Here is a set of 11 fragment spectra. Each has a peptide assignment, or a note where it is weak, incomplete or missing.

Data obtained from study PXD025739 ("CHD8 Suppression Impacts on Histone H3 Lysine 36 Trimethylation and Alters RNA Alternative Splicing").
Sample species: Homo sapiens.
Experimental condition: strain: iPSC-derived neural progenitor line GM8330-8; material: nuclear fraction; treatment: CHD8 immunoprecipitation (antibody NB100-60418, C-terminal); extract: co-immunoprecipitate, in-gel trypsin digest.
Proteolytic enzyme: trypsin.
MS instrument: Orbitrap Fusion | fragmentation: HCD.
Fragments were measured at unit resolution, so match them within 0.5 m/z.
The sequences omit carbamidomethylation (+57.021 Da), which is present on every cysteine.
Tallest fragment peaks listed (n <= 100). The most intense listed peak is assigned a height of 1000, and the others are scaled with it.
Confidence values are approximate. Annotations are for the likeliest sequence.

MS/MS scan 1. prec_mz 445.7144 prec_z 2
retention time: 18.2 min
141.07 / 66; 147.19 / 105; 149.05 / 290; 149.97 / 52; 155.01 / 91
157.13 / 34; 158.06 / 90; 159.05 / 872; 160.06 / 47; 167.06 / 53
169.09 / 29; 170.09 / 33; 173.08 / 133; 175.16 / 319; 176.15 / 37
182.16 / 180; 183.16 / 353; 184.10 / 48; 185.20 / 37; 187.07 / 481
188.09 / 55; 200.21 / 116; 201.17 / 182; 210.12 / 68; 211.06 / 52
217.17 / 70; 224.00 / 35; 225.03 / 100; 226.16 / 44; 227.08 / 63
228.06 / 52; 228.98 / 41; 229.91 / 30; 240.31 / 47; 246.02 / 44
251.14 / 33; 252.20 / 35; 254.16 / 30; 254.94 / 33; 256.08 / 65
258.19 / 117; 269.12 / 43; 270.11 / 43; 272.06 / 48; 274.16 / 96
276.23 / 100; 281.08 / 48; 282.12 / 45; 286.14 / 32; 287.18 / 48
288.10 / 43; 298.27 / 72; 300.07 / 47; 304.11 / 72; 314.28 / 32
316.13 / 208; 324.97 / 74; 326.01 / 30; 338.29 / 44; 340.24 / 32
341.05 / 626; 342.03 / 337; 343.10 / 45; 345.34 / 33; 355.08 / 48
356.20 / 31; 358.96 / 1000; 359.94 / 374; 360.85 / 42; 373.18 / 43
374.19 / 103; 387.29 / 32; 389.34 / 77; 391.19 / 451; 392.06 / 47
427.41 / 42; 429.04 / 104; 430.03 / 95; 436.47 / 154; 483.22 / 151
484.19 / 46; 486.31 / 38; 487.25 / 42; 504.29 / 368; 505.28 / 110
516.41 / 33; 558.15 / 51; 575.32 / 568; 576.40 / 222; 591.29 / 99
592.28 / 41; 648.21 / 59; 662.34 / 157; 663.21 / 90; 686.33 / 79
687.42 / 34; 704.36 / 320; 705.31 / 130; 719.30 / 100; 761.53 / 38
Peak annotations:
- 175.16: y1
- 304.11: y2
- 391.19: y3
- 504.29: y4
- 575.32: y5
- 704.36: y6
- 187.07: b2
- 316.13: b3
- 157.13: y1-H2O
- 158.06: y1-NH3
- 286.14: y2-H2O
- 287.18: y2-NH3
- 373.18: y3-H2O
- 374.19: y3-NH3
- 486.31: y4-H2O
- 487.25: y4-NH3
- 686.33: y6-H2O
- 169.09: b2-H2O
- 159.05: a2
- 392.06: y3 13C
- 505.28: y4 13C
- 576.40: y5 13C
- 705.31: y6 13C
Putative peptide: DAEALSQ[Deamidated]R
Assignment confidence: 0.99
Modifications: deamidation on Q7
Formula: C35H59N11O16
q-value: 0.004
Neutral mass: 889.414 Da

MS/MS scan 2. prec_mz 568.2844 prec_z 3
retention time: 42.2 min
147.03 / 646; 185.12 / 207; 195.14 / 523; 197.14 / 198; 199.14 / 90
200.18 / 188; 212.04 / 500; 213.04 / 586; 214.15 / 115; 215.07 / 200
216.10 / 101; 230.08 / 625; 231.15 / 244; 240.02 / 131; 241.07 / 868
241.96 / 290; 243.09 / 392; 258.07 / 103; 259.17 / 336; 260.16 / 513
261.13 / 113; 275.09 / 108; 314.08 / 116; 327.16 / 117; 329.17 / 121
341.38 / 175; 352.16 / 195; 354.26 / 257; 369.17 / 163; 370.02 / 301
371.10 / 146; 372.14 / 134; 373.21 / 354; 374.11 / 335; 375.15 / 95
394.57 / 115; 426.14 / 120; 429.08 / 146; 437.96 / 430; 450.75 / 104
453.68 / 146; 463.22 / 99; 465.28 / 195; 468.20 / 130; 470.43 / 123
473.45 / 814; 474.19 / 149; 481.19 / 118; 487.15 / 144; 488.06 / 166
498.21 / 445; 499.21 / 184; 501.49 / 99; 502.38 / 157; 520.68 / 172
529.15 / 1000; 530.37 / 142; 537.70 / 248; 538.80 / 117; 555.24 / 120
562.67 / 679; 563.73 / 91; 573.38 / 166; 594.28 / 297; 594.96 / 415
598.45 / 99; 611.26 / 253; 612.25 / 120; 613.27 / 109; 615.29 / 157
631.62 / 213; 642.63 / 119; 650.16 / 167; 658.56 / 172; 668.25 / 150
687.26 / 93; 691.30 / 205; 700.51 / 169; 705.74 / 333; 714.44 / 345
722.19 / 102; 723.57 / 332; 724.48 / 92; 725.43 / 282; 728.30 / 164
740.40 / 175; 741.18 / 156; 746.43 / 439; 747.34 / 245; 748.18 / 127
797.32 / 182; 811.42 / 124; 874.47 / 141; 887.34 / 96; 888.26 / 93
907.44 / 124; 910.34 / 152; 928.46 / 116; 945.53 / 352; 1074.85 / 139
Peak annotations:
- 147.03: y1
- 260.16: y2
- 373.21: y3
- 502.38: y4
- 746.43: y6
- 874.47: y7
- 437.96: y7++
- 945.53: y8
- 473.45: y8++
- 537.70: y9++
- 594.28: y10++
- 723.57: y12++
- 258.07: b2
- 240.02: b2-H2O
- 241.07: b2-NH3
- 611.26: b5-H2O
- 230.08: a2
- 747.34: y6 13C
Putative peptide: QEEELQ[Deamidated]AKDEELLK
Assignment confidence: 0.99
Modifications: deamidation on Q6
Formula: C72H119N17O30
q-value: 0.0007
Neutral mass: 1701.831 Da

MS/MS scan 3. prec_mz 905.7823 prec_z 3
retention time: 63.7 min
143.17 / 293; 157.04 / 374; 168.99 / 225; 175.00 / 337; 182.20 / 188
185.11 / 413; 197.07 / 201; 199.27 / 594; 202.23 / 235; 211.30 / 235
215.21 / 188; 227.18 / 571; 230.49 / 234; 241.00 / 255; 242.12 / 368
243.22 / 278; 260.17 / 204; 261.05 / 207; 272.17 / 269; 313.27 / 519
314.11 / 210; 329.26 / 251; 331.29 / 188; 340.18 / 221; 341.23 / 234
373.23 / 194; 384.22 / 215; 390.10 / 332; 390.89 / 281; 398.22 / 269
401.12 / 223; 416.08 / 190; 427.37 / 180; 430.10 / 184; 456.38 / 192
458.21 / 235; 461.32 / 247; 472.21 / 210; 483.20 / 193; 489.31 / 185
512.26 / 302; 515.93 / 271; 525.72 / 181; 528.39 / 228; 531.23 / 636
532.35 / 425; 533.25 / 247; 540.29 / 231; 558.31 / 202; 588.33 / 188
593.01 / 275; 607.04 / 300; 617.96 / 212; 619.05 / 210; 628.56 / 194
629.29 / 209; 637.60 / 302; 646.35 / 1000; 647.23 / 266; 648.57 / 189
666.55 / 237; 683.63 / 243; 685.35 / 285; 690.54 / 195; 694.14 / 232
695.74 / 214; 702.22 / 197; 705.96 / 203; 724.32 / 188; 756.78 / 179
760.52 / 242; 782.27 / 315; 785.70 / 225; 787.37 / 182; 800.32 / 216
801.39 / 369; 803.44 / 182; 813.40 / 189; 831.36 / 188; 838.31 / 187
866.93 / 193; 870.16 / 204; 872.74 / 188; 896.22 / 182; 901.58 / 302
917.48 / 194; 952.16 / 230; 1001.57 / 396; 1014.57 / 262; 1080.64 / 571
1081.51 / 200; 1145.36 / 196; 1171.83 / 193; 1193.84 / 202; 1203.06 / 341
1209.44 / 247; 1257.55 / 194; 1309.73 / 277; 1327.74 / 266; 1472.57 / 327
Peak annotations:
- 260.17: y2
- 531.23: y4
- 646.35: y5
- 1001.57: y8
- 637.60: y11++
- 1080.64: y18++
- 1145.36: y19++
- 801.39: y20+++
- 185.11: b2
- 313.27: b3
- 813.40: b7
- 242.12: y2-H2O
- 157.04: a2
- 647.23: y5 13C
Putative peptide: IAQLEEELEEEQGNTELIN[Deamidated]DRLK isolated at M+1
Assignment confidence: 0.55
Close rivals: IAQLEEELEEEQ[Deamidated]GNTELIN[Deamidated]DRLK [0.20]; IAQLEEELEEEQGN[Deamidated]TELIN[Deamidated]DRLK [0.10]
Neutral mass: 2714.325 Da (M+1 peak)

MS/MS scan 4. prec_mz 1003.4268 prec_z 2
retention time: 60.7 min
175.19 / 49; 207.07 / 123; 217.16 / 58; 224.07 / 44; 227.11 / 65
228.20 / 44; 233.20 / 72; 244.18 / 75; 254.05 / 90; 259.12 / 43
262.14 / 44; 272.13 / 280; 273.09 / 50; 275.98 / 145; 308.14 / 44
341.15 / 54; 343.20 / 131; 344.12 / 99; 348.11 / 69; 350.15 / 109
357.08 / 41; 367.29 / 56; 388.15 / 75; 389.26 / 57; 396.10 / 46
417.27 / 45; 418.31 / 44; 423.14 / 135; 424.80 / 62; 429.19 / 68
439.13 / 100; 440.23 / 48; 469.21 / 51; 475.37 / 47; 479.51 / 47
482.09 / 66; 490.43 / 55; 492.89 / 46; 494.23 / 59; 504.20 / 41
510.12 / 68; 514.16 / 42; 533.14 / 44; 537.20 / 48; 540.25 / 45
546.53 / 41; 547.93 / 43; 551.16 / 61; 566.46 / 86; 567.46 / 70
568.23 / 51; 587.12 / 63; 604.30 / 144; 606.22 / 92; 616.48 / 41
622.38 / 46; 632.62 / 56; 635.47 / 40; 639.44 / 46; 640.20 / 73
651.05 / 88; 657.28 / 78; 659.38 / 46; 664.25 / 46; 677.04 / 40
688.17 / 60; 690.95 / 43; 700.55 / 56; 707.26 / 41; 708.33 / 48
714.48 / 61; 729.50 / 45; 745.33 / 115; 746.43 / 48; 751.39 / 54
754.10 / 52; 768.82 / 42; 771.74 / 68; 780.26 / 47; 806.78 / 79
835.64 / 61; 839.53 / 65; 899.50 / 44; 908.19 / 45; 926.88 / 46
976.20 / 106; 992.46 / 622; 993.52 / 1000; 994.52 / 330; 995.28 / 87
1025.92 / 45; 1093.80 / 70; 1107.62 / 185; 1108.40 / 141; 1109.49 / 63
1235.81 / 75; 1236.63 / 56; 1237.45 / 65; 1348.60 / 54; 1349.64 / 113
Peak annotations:
- 175.19: y1
- 272.13: y2
- 343.20: y3
- 604.30: y5
- 751.39: y6
- 992.46: y9
- 1107.62: y10
- 1349.64: y12
- 350.15: b3
- 510.12: b4
- 657.28: b5
- 439.13: y8-H2O++
- 217.16: b2-H2O
- 1237.45: b11-H2O
- 207.07: a2
- 482.09: a4
Putative peptide: AYDCM[Oxidation]LQ[Deamidated]DPGSFNFAPR
Assignment confidence: 0.85
Modifications: oxidation on M5 and deamidation on Q7
Formula: C87H124N22O29S2
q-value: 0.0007
Neutral mass: 2004.839 Da

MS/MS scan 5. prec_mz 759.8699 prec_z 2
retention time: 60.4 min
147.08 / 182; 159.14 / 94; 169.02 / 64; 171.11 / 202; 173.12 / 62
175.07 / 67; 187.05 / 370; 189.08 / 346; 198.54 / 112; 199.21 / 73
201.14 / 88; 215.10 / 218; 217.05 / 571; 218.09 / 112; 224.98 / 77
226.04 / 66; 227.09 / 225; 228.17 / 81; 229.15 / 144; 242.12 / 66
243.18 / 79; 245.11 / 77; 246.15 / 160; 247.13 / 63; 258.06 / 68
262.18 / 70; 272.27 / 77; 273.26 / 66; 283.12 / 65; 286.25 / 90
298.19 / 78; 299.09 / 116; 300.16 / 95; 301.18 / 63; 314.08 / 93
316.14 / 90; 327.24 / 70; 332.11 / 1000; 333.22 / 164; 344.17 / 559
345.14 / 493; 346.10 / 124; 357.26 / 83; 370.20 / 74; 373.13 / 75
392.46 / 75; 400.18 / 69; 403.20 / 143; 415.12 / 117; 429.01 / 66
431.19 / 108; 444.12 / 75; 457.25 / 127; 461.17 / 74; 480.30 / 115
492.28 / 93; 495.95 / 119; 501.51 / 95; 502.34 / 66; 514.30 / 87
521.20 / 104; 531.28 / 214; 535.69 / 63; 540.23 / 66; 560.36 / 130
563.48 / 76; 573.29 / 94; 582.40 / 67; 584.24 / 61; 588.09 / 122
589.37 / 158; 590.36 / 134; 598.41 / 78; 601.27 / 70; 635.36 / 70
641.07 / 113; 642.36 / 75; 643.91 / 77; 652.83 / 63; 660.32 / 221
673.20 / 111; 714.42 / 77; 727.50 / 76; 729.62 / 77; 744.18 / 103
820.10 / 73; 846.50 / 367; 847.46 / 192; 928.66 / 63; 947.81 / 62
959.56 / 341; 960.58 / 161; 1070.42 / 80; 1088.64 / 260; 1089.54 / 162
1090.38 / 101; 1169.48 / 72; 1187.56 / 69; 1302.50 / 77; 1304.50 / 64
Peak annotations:
- 147.08: y1
- 246.15: y2
- 531.28: y5
- 660.32: y6
- 846.50: y7
- 959.56: y8
- 480.30: y8++
- 1088.64: y9
- 1187.56: y10
- 217.05: b2
- 332.11: b3
- 431.19: b4
- 673.20: b6
- 229.15: y2-NH3
- 327.24: y3-H2O
- 457.25: y4-NH3
- 514.30: y5-NH3
- 642.36: y6-H2O
- 314.08: b3-H2O
- 189.08: a2
- 403.20: a4
- 159.14: immonium W
- 847.46: y7 13C
- 960.58: y8 13C
- 1089.54: y9 13C
Putative peptide: SQ[Deamidated]DVELWEGEVVK
Assignment confidence: 0.98
Modifications: deamidation on Q2
Formula: C67H103N15O25
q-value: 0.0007
Neutral mass: 1517.725 Da

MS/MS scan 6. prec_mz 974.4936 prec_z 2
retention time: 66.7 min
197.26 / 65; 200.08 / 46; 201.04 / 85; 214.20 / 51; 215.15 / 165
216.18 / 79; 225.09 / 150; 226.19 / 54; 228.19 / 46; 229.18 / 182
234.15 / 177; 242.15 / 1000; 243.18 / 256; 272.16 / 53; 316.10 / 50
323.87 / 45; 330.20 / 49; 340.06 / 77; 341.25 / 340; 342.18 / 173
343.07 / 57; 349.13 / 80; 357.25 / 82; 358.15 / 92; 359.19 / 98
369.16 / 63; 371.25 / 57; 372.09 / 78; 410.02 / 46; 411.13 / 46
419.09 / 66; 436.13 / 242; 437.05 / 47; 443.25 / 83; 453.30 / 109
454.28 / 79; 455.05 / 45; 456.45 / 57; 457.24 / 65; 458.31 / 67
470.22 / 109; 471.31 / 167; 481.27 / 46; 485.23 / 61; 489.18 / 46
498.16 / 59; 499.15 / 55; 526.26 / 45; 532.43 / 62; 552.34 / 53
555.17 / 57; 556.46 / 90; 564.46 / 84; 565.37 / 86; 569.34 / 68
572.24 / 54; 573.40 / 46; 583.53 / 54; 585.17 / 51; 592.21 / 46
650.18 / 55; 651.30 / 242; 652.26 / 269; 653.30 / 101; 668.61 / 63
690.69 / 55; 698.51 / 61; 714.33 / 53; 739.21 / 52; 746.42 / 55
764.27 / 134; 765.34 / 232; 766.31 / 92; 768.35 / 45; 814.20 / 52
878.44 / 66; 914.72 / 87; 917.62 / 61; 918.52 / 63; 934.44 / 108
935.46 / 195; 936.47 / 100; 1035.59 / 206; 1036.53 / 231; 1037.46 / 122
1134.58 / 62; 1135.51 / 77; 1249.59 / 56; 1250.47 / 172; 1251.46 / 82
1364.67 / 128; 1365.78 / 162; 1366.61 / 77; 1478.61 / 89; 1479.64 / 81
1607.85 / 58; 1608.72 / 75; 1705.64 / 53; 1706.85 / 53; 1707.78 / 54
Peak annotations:
- 234.15: y2
- 349.13: y3
- 436.13: y4
- 652.26: y6
- 765.34: y7
- 878.44: y8
- 935.46: y9
- 1036.53: y10
- 1135.51: y11
- 1250.47: y12
- 1478.61: y14
- 1607.85: y15
- 242.15: b2
- 341.25: b3
- 470.22: b4
- 698.51: b6
- 419.09: y4-NH3
- 225.09: b2-NH3
- 453.30: b4-NH3
- 214.20: a2
- 565.37: b5-H2O or y5
- 1365.78: y13 or b13-H2O
- 437.05: y4 13C
- 653.30: y6 13C
- 766.31: y7 13C
- 936.47: y9 13C
- 1037.46: y10 13C
- 1251.46: y12 13C
- 1479.64: y14 13C
Putative peptide: LQVELDN[Deamidated]VTGLLSQ[Deamidated]SDSK
Assignment confidence: 0.95
Modifications: deamidation on N7 and deamidation on Q14
Formula: C82H138N20O34
Neutral mass: 1946.973 Da

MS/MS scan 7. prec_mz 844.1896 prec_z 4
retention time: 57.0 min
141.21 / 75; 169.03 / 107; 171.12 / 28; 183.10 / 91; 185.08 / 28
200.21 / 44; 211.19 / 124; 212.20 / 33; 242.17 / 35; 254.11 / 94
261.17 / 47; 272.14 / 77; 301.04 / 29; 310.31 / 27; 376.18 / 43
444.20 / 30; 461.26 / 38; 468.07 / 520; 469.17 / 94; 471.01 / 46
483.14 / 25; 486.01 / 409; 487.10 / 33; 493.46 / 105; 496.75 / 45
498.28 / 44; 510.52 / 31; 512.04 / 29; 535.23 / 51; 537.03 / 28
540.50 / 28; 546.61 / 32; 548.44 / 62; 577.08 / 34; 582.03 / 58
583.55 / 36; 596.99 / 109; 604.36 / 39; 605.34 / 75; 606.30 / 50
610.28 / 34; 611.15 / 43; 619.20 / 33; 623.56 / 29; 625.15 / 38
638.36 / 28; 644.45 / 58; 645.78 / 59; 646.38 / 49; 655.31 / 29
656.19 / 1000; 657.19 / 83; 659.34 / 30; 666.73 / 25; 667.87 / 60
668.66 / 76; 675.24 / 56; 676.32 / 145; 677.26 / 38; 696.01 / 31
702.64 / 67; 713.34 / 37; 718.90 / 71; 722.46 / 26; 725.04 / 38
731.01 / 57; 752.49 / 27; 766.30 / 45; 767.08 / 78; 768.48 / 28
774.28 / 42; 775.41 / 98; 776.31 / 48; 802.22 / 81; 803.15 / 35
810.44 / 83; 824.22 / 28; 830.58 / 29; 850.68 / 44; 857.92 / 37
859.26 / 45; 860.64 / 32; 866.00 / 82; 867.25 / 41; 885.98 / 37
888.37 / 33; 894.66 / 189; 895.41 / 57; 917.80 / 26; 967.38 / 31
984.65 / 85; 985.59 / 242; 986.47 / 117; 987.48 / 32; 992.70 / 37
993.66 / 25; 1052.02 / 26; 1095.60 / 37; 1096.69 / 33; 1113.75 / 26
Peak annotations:
- 261.17: y3
- 376.18: y4
- 605.34: y7
- 676.32: y8
- 775.41: y9
- 985.59: y11
- 493.46: y11++
- 169.03: b2
- 802.22: b17++
- 866.00: b18++
- 894.66: b19++
- 659.34: y8-NH3
- 677.26: y8 13C
- 776.31: y9 13C
- 986.47: y11 13C
Putative peptide: APPSSSVTGAHVAQIQAQGITSTAQPLVAGTAN[Deamidated]GGK
Assignment confidence: 0.98
Modifications: deamidation on N33
Formula: C143H237N43O51
Neutral mass: 3372.729 Da

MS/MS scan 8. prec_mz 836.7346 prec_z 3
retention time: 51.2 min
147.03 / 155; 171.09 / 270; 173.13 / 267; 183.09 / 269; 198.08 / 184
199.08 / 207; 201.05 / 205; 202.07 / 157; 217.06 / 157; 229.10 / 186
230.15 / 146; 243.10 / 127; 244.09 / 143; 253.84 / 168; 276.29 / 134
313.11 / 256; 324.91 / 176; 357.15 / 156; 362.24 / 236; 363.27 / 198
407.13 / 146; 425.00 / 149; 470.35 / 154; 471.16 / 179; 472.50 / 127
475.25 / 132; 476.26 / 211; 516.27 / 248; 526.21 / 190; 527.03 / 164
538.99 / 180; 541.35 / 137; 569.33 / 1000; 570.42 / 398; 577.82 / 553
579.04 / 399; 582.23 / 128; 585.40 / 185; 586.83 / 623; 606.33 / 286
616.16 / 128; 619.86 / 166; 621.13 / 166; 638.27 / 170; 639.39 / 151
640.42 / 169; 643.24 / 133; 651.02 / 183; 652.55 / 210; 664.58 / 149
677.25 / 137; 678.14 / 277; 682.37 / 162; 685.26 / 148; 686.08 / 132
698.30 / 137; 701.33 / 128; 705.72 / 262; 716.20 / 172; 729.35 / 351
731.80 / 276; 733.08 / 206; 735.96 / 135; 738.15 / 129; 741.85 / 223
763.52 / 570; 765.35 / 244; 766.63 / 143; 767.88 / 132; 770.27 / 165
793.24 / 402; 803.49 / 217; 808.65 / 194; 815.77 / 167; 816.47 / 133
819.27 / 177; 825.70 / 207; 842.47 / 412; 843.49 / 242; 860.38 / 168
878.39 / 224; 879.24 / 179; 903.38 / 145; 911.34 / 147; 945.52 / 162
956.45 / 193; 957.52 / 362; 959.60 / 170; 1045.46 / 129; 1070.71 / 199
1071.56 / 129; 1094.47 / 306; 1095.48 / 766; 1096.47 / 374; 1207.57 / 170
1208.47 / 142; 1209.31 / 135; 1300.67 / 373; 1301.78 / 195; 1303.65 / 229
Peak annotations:
- 147.03: y1
- 476.26: y4
- 765.35: y7
- 1095.48: y10
- 357.15: b3
- 470.35: b4
- 569.33: b5
- 729.35: b6
- 842.47: b7
- 956.45: b8
- 1300.67: b11
- 651.02: b11++
- 959.60: b17++
- 541.35: a5
- 701.33: a6
- 276.29: y2 or b5-H2O++
- 570.42: b5 13C
- 843.49: b7 13C
- 1096.47: y10 13C
- 1301.78: b11 13C
Putative peptide: RAELVCLNNTEISENSSDLSQ[Deamidated]K
Assignment confidence: 0.90
Close rivals: RAELVCLN[Deamidated]NTEISENSSDLSQK [0.05]
Modifications: deamidation on Q21
Formula: C101H170N30O42S
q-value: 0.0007
Neutral mass: 2507.182 Da

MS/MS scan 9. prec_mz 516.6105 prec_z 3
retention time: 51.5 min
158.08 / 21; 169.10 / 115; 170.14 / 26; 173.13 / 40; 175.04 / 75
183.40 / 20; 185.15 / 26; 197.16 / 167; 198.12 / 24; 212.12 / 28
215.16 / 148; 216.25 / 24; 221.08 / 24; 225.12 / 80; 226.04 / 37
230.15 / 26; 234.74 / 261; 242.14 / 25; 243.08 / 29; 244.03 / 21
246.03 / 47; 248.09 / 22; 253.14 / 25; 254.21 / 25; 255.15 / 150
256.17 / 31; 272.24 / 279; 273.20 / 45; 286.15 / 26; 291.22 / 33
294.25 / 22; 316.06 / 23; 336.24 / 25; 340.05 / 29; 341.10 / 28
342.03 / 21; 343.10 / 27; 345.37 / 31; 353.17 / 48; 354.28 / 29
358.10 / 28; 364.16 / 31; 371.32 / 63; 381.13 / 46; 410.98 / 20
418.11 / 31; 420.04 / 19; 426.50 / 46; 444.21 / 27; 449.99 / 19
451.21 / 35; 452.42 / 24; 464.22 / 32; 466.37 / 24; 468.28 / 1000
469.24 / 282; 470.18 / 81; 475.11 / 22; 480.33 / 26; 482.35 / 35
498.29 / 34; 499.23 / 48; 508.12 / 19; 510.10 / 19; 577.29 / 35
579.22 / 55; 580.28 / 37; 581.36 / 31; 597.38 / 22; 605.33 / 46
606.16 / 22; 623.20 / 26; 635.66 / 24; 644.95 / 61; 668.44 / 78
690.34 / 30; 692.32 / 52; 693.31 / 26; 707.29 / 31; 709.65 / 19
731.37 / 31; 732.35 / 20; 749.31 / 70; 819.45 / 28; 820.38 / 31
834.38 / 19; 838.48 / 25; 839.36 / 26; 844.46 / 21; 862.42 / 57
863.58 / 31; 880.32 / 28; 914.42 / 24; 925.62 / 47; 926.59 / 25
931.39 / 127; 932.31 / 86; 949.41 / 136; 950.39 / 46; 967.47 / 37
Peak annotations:
- 272.24: y2
- 371.32: y3
- 468.28: y4
- 234.74: y4++
- 668.44: y6
- 838.48: y8
- 925.62: y9
- 967.47: b9
- 255.15: y2-NH3
- 605.33: b5-H2O
- 692.32: b6-H2O
- 949.41: b9-H2O
- 215.16: a2
- 606.16: b5-H2O 13C
- 926.59: y9 13C
- 950.39: b9-H2O 13C
Putative peptide: ELQ[Deamidated]NHSGLSIPVPR
Assignment confidence: 0.60
Close rivals: ELQN[Deamidated]HSGLSIPVPR [0.35]
Neutral mass: 1546.810 Da

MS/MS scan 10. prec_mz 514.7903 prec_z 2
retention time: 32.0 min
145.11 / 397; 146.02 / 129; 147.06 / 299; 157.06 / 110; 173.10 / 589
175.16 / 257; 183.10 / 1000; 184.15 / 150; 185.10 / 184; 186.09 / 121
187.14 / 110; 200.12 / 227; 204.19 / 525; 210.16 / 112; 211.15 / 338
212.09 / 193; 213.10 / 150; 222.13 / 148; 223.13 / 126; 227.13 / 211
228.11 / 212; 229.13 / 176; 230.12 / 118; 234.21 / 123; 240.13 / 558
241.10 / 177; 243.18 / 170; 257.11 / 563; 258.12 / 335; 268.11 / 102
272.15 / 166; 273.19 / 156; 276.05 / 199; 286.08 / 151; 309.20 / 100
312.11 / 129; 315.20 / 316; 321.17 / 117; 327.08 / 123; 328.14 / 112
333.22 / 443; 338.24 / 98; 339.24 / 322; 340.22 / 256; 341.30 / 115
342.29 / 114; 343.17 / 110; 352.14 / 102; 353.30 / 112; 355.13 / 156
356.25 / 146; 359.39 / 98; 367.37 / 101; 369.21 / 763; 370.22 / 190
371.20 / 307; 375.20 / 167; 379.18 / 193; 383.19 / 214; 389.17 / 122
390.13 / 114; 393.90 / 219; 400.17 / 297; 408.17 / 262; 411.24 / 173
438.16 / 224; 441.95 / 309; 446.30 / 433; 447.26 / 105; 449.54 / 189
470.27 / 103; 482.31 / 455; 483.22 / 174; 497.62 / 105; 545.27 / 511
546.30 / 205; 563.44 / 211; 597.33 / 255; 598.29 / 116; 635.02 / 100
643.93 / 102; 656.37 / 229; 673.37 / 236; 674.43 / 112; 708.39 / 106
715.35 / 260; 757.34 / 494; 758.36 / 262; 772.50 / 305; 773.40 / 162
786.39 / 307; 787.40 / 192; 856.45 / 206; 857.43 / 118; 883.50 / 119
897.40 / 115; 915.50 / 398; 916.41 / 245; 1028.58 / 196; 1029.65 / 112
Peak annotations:
- 147.06: y1
- 204.19: y2
- 333.22: y3
- 446.30: y4
- 545.27: y5
- 673.37: y6
- 772.50: y7
- 257.11: b3
- 356.25: b4
- 315.20: y3-H2O
- 656.37: y6-NH3
- 883.50: y8-NH3
- 240.13: b3-NH3
- 338.24: b4-H2O
- 339.24: b4-NH3
- 447.26: y4 13C
- 546.30: y5 13C
- 674.43: y6 13C
- 773.40: y7 13C
Putative peptide: GAQVQVLQ[Deamidated]GK
Assignment confidence: 0.99
Modifications: deamidation on Q8
Formula: C44H77N13O15
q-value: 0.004
Neutral mass: 1027.566 Da

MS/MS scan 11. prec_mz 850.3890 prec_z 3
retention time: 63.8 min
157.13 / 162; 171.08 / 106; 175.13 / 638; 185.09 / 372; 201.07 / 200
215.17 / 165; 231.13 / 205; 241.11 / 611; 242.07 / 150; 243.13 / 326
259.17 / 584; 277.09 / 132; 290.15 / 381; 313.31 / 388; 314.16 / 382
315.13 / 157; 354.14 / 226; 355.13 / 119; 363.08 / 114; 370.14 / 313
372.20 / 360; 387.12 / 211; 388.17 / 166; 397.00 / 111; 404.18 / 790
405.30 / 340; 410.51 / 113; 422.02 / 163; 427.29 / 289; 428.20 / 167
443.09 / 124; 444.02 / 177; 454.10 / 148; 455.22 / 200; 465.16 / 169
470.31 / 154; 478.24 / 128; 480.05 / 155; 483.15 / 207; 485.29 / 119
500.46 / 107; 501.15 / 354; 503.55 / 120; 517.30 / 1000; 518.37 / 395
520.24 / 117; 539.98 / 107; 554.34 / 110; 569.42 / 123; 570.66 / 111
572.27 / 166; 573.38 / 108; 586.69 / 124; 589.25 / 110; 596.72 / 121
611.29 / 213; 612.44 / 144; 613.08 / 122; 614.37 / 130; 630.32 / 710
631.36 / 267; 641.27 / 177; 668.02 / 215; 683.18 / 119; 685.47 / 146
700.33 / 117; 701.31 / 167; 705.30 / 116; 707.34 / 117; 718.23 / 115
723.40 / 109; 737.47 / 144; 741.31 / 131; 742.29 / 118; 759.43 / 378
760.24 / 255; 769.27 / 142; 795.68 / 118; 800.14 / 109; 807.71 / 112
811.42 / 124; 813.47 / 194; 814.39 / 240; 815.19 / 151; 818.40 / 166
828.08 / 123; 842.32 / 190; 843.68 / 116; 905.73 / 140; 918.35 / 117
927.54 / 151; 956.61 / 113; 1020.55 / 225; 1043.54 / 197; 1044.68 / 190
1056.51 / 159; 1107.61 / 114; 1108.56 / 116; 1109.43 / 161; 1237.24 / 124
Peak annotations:
- 175.13: y1
- 290.15: y2
- 404.18: y3
- 517.30: y4
- 259.17: y4++
- 630.32: y5
- 759.43: y6
- 1020.55: y8
- 1107.61: y9
- 185.09: b2
- 427.29: b4
- 814.39: b7
- 927.54: b8
- 1056.51: b9
- 387.12: y3-NH3
- 157.13: a2 or y1-H2O
- 518.37: y4 13C
- 631.36: y5 13C
- 815.19: b7 13C
Putative peptide: IAQ[Deamidated]LEEELEEEQSNM[Oxidation]ELLNDR
Assignment confidence: 0.95
Modifications: deamidation on Q3 and oxidation on M15
Formula: C104H169N27O45S
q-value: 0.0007
Neutral mass: 2548.145 Da